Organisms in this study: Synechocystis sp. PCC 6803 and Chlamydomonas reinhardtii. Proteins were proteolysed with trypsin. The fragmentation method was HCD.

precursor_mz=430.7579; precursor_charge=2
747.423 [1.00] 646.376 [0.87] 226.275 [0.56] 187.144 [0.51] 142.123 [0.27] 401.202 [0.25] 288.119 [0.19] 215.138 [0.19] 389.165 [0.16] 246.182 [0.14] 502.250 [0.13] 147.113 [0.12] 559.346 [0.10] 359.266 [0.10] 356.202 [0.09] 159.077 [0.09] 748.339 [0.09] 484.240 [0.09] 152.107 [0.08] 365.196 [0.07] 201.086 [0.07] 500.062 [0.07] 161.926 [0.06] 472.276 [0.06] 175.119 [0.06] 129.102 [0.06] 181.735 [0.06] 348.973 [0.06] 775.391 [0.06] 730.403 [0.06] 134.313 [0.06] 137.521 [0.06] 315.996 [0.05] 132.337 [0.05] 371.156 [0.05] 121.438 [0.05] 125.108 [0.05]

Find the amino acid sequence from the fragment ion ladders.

The 2+ precursor at m/z 430.7579 corresponds to a neutral mass of 859.501 Da.

y series | from C-terminus | start H2O + H+ (19.018):
y1 147.113: +128.095 = K
y2 246.182: +99.069 = V
y3 359.266: +113.084 = L/I
y5 559.346: +200.080 = a gap that could be A + E
y6 646.376: +87.030 = S
y7 747.423: +101.047 = T
Going from the last y ion to the whole peptide (MH+): 113.09 = L/I

Here is the b series, read from the N-terminus and starting from a proton (1.007):
b2 215.138: +214.131 = a gap that could be L/I + T
b ion 502.250: +287.112 = a gap that could be T + W
Last b ion to whole peptide (MH+, less water): 340.25 = a stretch that the mass alone does not identify

Reading, N- to C-terminus: LTS[200.080]LVK (unresolved stretches are given as masses). Each L may be isoleucine.

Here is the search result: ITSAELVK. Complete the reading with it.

200.080: AE, 200.080 by calculation
Calculated mass 859.501 Da; observed 859.501 Da.

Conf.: 99%
Assignments: 129.102 y1-H2O; 147.113 y1; 159.077 int SA; 187.144 a2; 201.086 int AE; 215.138 b2; 246.182 y2; 288.119 int SAE; 359.266 y3; 389.165 int TSAE; 401.202 int SAEL; 484.240 b5-H2O; 502.250 b5; 559.346 y5; 646.376 y6; 730.403 y7-NH3; 747.423 y7